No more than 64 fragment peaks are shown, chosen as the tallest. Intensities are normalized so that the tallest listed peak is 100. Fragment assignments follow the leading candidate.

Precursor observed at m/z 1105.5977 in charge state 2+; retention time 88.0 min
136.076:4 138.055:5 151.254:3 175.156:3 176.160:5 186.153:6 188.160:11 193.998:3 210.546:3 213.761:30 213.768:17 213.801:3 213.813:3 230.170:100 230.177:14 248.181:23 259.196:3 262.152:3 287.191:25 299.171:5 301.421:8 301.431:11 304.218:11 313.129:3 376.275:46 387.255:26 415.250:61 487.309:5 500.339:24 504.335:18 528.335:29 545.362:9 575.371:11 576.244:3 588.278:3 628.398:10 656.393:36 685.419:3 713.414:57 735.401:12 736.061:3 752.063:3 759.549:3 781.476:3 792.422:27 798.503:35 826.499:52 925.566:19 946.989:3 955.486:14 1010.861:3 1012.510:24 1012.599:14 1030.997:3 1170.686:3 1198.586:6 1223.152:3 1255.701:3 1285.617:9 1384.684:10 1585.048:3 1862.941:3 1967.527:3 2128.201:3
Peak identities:
376.28 → y1 +K(+229.16)
504.34 → y2 +Q
575.37 → y3 +A
735.40 → y4 +C(+57.02)
792.42 → y5 +G
955.49 → y6 +Y
1012.51 → y7 +G
1198.59 → y8 +W
1285.62 → y9 +S
1384.68 → y10 +V
287.19 → b1 +(+229.16)-G
415.25 → b2 +Q
528.34 → b3 +L
656.39 → b4 +Q
713.41 → b5 +G
826.50 → b6 +I
925.57 → b7 +V
1012.60 → b8 +S
1255.70 → b10 +WG
487.31 → y2-NH3
259.20 → a1
387.26 → a2
500.34 → a3
628.40 → a4
685.42 → a5
798.50 → a6
299.17 → internal-LQG
136.08 → imm. Y
230.17 → intact tag
Possible sequences:
1) (+229.16)-GQLQGIVSWGYGC(+57.02)AQK(+229.16), confident, 99%
Mods: a TMT 6/10/11-plex tag on the N-terminus, carbamidomethylation on C13 and a TMT 6/10/11-plex tag on K16 | Chemical formula: C93[13C]8H158N24[15N]2O27S | Theoretical neutral mass: 2209.1720 Da | Intensity explained: 76% | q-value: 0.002 | Cleavage: one end was not made by the enzyme

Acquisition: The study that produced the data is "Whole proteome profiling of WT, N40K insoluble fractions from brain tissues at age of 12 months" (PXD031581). Sample organism: Mus musculus. Conditions of this sample: run type: fraction series; material: hippocampus; time: 12 months of age; extract: RIPA-insoluble fraction (8 M urea, 2% SDS); tmt mix: wild type and N40K transgenic; fraction: 29. The digest was prepared with trypsin. The mass spectrometer used was Q Exactive HF, with HCD as the fragmentation method.